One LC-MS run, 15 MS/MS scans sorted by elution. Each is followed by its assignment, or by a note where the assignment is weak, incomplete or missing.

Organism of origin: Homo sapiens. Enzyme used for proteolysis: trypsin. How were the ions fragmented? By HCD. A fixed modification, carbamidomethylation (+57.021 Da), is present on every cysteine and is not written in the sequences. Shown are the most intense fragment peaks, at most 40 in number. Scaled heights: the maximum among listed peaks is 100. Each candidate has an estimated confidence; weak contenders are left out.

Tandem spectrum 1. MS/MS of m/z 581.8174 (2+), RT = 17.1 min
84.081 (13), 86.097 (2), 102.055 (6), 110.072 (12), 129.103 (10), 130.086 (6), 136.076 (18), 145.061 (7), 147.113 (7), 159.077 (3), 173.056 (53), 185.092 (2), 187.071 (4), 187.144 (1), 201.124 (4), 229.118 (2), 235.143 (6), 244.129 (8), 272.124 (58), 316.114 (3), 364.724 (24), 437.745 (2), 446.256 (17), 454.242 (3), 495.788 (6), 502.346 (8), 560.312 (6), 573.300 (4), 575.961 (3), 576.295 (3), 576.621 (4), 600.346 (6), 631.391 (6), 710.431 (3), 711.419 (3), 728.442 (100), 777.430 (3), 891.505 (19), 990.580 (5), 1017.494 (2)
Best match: (carb)-EVYPEARKK, 0.99
Ion assignments: immonium K-NH3 at 84.081; immonium E at 102.055; y1-H2O at 129.103; y1-NH3 at 130.086; immonium Y at 136.076; a1 at 145.061; y1 at 147.113; b1 at 173.056; a2 at 244.129; b2 at 272.124; y6 2+ at 364.724; y7-NH3 2+ at 437.745; y7 2+ at 446.256; int PEAR at 454.242; y8 2+ at 495.788; y4 at 502.346; precursor-NH3 2+ at 573.300; y5 at 631.391; y6-H2O at 710.431; y6-NH3 at 711.419; y6 at 728.442; y7 at 891.505; y8 at 990.580

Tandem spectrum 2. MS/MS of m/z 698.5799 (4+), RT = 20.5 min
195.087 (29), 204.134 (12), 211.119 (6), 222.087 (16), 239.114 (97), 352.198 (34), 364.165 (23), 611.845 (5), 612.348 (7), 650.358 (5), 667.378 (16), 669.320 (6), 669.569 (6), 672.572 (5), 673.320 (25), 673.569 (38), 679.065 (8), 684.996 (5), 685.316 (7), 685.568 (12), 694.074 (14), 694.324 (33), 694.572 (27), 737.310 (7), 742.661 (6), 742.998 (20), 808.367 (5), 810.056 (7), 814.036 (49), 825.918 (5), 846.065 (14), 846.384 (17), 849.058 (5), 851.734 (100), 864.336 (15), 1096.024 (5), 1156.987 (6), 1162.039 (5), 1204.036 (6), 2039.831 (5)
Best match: THLTLHQRNHSGERPYPCNECGK, 0.90
Ion assignments: y2 at 204.134; a2 at 211.119; b2 at 239.114; b3 at 352.198; y3 at 364.165; y22 4+ at 673.320; y22 4+ isotope at 673.569; precursor-H2O 4+ at 694.074; precursor-NH3 4+ at 694.324; precursor-NH3 4+ isotope at 694.572; y18 3+ at 742.661; b20 3+ at 810.056; y20 3+ at 814.036; b14-NH3 2+ at 825.918; y21 3+ at 851.734; y7 at 864.336

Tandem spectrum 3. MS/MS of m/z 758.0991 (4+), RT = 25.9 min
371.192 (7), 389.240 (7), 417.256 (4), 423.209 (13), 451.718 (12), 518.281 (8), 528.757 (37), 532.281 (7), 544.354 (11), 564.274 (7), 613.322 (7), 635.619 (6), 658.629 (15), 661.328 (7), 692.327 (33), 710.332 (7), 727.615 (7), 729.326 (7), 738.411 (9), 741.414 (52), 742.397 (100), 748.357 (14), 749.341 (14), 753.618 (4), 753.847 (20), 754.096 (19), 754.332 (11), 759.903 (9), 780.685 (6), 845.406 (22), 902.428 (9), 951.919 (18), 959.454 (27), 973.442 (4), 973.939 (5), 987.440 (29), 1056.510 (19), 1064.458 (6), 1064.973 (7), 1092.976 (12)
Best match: RPWHDGPGTSEHREMEAPGGPSEDRGGK, 0.90
Ion assignments: y4 at 417.256; y8 2+ at 423.209; y9 2+ at 451.718; y11 2+ at 528.757; y5 at 532.281; y12 2+ at 564.274; b17 3+ at 658.629; y6 at 661.328; b5 at 692.327; y7 at 748.357; b6 at 749.341; precursor-NH3 4+ at 753.847; precursor-NH3 4+ isotope at 754.096; y8 at 845.406; y9 at 902.428; b16 2+ at 951.919; y10 at 959.454; b17 2+ at 987.440; y11 at 1056.510; b19 2+ at 1064.458; b20 2+ at 1092.976

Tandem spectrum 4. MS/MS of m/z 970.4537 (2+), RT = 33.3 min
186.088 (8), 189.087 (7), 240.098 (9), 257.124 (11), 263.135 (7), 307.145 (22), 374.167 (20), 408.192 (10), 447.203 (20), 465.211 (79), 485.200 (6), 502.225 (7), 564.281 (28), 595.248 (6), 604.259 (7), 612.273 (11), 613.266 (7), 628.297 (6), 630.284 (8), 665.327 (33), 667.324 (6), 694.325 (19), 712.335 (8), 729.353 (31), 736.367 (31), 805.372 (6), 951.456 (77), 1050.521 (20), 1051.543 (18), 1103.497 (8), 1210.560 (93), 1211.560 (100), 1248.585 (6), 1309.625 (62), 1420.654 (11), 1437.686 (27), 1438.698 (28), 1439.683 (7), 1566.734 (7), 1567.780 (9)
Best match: TSGQQQVCVSQATVGTCK with an M+1 precursor, 0.90
Ion assignments: int GQ at 186.088; b2 at 189.087; int QQ at 257.124; y2 at 307.145; b4 at 374.167; y3 at 408.192; y4-H2O at 447.203; y4 at 465.211; b5-NH3 at 485.200; b5 at 502.225; y5 at 564.281; b6-H2O at 612.273; b6 at 630.284; y6 at 665.327; b7 at 729.353; y7 at 736.367; y9 at 951.456; y10 at 1050.521; y11 at 1210.560; y11 isotope at 1211.560; y12 at 1309.625; y13-NH3 at 1420.654; y13 at 1437.686; y13 isotope at 1438.698

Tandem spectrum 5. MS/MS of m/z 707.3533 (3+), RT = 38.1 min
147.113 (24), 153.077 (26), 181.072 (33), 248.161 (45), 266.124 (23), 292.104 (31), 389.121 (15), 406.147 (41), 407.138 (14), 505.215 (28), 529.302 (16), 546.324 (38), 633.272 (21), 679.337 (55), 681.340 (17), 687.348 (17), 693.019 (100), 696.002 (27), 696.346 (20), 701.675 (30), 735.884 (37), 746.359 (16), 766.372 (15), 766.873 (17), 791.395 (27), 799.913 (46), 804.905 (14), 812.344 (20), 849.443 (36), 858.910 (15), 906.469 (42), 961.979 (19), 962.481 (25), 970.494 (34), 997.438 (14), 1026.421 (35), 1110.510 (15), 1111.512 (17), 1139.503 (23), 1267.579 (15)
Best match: (carb)-HQNVQLPREGQEDQGLTK, 0.99
Ion assignments: y1 at 147.113; a1 at 153.077; b1 at 181.072; y2 at 248.161; b2-NH3 at 292.104; b3-NH3 at 406.147; b4-NH3 at 505.215; y5-NH3 at 529.302; y5 at 546.324; b5-NH3 at 633.272; y12 2+ at 679.337; precursor-NH3 3+ at 701.675; y13 2+ at 735.884; b6-NH3 at 746.359; y14-NH3 2+ at 791.395; y14 2+ at 799.913; y15 2+ at 849.443; y16 2+ at 906.469; y17-NH3 2+ at 961.979; y17-NH3 2+ isotope at 962.481; y17 2+ at 970.494

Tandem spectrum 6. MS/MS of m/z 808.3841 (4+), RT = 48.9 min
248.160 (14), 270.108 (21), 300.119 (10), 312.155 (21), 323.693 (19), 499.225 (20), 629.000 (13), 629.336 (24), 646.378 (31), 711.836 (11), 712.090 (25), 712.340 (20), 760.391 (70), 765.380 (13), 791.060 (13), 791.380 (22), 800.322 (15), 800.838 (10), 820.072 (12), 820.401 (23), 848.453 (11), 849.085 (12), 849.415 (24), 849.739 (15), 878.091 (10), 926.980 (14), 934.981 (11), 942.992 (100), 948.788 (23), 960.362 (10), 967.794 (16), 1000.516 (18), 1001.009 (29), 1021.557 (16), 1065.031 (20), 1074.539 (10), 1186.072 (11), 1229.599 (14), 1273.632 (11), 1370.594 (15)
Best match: ESLGPDSSSGGQEDPASQQWARPRFTQPSK, 0.90
Ion assignments: int GPD at 270.108; int PDS at 300.119; b3-H2O at 312.155; y16 3+ at 629.000; y16 3+ isotope at 629.336; y21 3+ at 791.060; y22 3+ at 820.072; y22 3+ isotope at 820.401; y23 3+ at 849.085; y23 3+ isotope at 849.415; y24 3+ at 878.091; y16 2+ at 942.992; y26 3+ at 948.788; y27 3+ at 967.794; y17 2+ at 1000.516; y18 2+ at 1065.031; y21 2+ at 1186.072; y22 2+ at 1229.599

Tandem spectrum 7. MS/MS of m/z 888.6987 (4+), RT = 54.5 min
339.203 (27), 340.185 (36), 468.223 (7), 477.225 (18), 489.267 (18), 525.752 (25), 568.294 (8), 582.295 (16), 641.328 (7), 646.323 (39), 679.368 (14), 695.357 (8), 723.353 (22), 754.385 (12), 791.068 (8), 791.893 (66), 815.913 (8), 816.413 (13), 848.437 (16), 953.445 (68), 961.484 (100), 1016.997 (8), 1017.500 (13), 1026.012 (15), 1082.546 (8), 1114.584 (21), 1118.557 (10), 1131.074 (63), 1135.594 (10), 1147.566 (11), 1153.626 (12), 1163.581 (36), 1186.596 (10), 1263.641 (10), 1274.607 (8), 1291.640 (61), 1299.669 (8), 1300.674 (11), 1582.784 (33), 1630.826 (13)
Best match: (carb)-ERGHTVTEPIQPLEPELPGEGQPEARATPGSTK, 0.90
Ion assignments: int PIQ at 339.203; int EPI at 340.185; b8-H2O 2+ at 468.223; b8 2+ at 477.225; y5 at 489.267; b9 2+ at 525.752; b10 2+ at 582.295; y19 3+ at 641.328; b11 2+ at 646.323; int PLEPEL at 679.368; a6 at 695.357; b6 at 723.353; y22 3+ at 754.385; y16 2+ at 791.893; b14 2+ at 815.913; b14 2+ isotope at 816.413; y17 2+ at 848.437; b8 at 953.445; y19 2+ at 961.484; y20-H2O 2+ at 1016.997; y20-NH3 2+ at 1017.500; y20 2+ at 1026.012; y21 2+ at 1082.546; y11 at 1114.584; b20-NH3 2+ at 1118.557; y22 2+ at 1131.074; b10 at 1163.581; y23-NH3 2+ at 1186.596; a11 at 1263.641; b11-NH3 at 1274.607; b11 at 1291.640; y13 at 1299.669; y13 isotope at 1300.674; y16 at 1582.784; b14 at 1630.826

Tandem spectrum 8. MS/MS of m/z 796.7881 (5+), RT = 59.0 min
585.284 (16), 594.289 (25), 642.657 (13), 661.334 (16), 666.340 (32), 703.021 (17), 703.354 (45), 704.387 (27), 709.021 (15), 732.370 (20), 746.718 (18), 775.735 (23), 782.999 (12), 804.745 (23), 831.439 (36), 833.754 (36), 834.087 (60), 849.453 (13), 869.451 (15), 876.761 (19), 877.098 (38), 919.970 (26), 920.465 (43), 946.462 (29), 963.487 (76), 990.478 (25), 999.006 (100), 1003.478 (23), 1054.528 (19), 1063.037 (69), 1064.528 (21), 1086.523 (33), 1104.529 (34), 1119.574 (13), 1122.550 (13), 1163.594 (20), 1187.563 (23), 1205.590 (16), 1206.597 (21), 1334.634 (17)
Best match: EALDIHAVDGTTEESSSLQASTTNDSGYRARISQLEK, 0.90
Ion assignments: y17 3+ at 642.657; b6-H2O at 661.334; y18 3+ at 666.340; y12 2+ at 704.387; y19 3+ at 709.021; b7-H2O at 732.370; y20 3+ at 746.718; y21 3+ at 775.735; y22 3+ at 804.745; b8-H2O at 831.439; y23 3+ at 833.754; y23 3+ isotope at 834.087; b8 at 849.453; y15 2+ at 869.451; y24 3+ at 876.761; y24 3+ isotope at 877.098; y16 2+ at 919.970; y16 2+ isotope at 920.465; b9-H2O at 946.462; y17 2+ at 963.487; y18-NH3 2+ at 990.478; y18 2+ at 999.006; b10-H2O at 1003.478; y19-NH3 2+ at 1054.528; y19 2+ at 1063.037; b11-H2O at 1104.529; y20 2+ at 1119.574; b11 at 1122.550; b12-H2O at 1205.590; y22 2+ at 1206.597; b13-H2O at 1334.634

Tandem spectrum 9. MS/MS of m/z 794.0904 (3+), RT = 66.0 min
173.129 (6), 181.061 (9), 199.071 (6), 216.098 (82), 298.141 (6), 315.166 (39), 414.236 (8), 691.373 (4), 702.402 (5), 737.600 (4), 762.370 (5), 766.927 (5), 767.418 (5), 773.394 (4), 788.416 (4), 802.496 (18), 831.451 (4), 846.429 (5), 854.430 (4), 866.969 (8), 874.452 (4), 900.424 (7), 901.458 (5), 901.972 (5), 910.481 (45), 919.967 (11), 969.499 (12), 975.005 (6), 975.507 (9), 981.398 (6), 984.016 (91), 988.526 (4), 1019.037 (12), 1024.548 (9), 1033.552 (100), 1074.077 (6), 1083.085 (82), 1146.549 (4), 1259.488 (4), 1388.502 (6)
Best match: SQVVFSAEELIYPDRRLETK, 0.90
Ion assignments: b2-NH3 at 199.071; b2 at 216.098; b3-NH3 at 298.141; b3 at 315.166; b4 at 414.236; y11 2+ at 702.402; y12 2+ at 766.927; int PDRRLE at 767.418; precursor-NH3 3+ at 788.416; y6 at 802.496; y13 2+ at 831.451; y14 2+ at 866.969; y15-NH3 2+ at 901.972; y15 2+ at 910.481; y16-H2O 2+ at 975.005; y16-NH3 2+ at 975.507; y16 2+ at 984.016; y17-H2O 2+ at 1024.548; y17 2+ at 1033.552; y18-H2O 2+ at 1074.077; y18 2+ at 1083.085

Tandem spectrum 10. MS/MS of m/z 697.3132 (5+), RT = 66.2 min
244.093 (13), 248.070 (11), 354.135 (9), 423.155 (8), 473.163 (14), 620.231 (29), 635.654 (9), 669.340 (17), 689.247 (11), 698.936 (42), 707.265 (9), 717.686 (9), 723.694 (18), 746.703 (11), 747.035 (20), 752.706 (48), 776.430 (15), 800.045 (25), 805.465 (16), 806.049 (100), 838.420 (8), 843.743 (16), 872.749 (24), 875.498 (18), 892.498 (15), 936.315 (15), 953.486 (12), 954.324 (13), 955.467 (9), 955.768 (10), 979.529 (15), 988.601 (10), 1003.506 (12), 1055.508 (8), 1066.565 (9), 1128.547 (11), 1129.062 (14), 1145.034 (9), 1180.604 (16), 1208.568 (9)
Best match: NEDNFSCSLCSYTFAYRTQLERHMTSHK, 0.90
Ion assignments: b2 at 244.093; int SC at 248.070; b4 at 473.163; b5 at 620.231; y15 3+ at 635.654; y16 3+ at 669.340; b6-H2O at 689.247; b6 at 707.265; y17 3+ at 723.694; y18 3+ at 752.706; y19 3+ at 806.049; y20 3+ at 843.743; y21 3+ at 872.749; b8-H2O at 936.315; b8 at 954.324; y16 2+ at 1003.506; y18 2+ at 1128.547; y19 2+ at 1208.568

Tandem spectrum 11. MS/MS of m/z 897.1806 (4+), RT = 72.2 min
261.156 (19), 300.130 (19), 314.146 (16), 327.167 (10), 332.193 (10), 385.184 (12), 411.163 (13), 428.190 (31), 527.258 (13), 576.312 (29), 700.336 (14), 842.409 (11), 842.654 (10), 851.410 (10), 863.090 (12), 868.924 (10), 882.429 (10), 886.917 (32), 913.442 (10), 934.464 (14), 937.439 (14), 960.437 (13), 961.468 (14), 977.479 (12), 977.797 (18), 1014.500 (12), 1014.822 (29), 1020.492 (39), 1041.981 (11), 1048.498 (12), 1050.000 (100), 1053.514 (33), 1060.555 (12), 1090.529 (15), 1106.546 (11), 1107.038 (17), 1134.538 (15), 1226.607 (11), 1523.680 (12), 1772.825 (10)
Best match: (carb)-AANQVEETLHTHLPQTPETNFRDSSYPFANK, 0.99
Ion assignments: y2 at 261.156; b3 at 300.130; int ANQ at 314.146; int PQT at 327.167; y3 at 332.193; b4-NH3 at 411.163; b4 at 428.190; b5 at 527.258; y5 at 576.312; y18 3+ at 700.336; y22 3+ at 863.090; y15 2+ at 886.917; y8 at 913.442; y24 3+ at 934.464; y16 2+ at 937.439; y25 3+ at 977.479; b18 2+ at 1020.492; y18 2+ at 1050.000; y27 3+ at 1053.514; y19 2+ at 1106.546; y19 2+ isotope at 1107.038; y15 at 1772.825

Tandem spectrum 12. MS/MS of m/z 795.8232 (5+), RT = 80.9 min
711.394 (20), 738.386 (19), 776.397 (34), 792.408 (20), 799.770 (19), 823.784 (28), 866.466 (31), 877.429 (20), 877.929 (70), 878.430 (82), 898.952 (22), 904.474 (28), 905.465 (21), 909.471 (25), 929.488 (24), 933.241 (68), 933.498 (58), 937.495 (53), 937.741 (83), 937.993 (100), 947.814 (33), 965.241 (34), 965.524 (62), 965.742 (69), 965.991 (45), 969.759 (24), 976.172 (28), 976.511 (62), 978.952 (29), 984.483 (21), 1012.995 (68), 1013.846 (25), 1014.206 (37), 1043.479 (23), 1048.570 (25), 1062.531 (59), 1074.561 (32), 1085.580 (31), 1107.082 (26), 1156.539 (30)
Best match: VQEQVHTLLSQDQAQAARLPPQDFLDRLSSLDNLK with an M+1 precursor, 0.60; or none of these, 0.40
Ion assignments: y21 3+ at 799.770; y24 3+ at 904.474; y16 2+ at 929.488; y26 3+ at 976.172; y26 3+ isotope at 976.511; b9 at 1048.570

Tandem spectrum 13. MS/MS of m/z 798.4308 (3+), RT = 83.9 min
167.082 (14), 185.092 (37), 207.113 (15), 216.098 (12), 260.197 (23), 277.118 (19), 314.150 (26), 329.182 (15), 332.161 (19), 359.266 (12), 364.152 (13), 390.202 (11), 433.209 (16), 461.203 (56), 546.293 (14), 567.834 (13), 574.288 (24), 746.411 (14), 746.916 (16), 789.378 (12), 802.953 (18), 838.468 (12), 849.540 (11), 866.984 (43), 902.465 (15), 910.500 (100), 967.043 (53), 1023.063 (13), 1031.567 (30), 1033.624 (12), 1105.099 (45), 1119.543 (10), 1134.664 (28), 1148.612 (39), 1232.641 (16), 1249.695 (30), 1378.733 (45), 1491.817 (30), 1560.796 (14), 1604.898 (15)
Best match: PSFELSGALLEDTNTFRGVVIK, 0.99
Ion assignments: b2-H2O at 167.082; b2 at 185.092; int TN at 216.098; y2 at 260.197; int FE at 277.118; b3-H2O at 314.150; int LSGA at 329.182; b3 at 332.161; y3 at 359.266; int SFE at 364.152; int FEL at 390.202; a4 at 433.209; b4 at 461.203; a5 at 546.293; y10 2+ at 567.834; b5 at 574.288; y13 2+ at 746.411; y13 2+ isotope at 746.916; b8 at 789.378; y14 2+ at 802.953; y15 2+ at 838.468; y16 2+ at 866.984; b9 at 902.465; y17 2+ at 910.500; y18 2+ at 967.043; y19 2+ at 1031.567; y9 at 1033.624; y20 2+ at 1105.099; y10 at 1134.664; y21 2+ at 1148.612; y11 at 1249.695; y12 at 1378.733; y13 at 1491.817; y14 at 1604.898

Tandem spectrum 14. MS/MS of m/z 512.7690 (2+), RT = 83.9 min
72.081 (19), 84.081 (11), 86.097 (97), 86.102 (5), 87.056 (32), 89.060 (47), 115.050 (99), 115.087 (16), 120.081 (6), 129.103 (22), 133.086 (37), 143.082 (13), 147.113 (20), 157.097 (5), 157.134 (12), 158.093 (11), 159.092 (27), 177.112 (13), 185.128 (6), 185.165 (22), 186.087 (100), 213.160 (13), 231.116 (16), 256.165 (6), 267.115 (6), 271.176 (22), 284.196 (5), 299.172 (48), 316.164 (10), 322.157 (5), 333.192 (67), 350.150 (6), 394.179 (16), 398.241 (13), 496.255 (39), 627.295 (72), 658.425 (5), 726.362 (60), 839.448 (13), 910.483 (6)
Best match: (carb)-AALVMYWK, 0.99
Ion assignments: immonium V at 72.081; immonium K-NH3 at 84.081; immonium L/I at 86.097; a1 at 87.056; b1 at 115.050; y1-H2O at 129.103; y1 at 147.113; int AL-CO at 157.134; a2 at 158.093; immonium W at 159.092; int AL at 185.128; int LV-CO at 185.165; b2 at 186.087; int LV at 213.160; int VM at 231.116; a3 at 271.176; int ALV at 284.196; b3 at 299.172; y2-NH3 at 316.164; int YW-CO at 322.157; y2 at 333.192; int YW at 350.150; int VMY at 394.179; b4 at 398.241; y3 at 496.255; y4 at 627.295; y5 at 726.362; y6 at 839.448; y7 at 910.483

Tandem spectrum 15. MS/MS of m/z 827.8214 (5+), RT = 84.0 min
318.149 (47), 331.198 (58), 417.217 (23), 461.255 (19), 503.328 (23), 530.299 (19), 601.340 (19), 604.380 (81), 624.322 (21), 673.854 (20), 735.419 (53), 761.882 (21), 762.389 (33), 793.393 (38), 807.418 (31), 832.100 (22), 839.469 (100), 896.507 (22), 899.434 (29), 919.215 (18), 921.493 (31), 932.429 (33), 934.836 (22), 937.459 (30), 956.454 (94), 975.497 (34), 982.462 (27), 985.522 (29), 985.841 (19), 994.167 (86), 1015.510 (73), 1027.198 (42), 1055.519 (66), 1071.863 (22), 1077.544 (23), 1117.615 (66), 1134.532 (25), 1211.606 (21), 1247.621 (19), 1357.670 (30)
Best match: YATKPMTYVVGIDSDGWVRDVTQRYDPVWMTVTRK with an M+1 precursor, 0.90
Ion assignments: b3-H2O at 318.149; y7 2+ at 461.255; y4 at 503.328; y5 at 604.380; y6 at 735.419; b7 at 793.393; y7 at 921.493; y23 3+ at 937.459; b8 at 956.454; y25 3+ at 994.167; y26 3+ at 1027.198; b9 at 1055.519; b28 3+ at 1071.863; y9 at 1117.615; b11 at 1211.606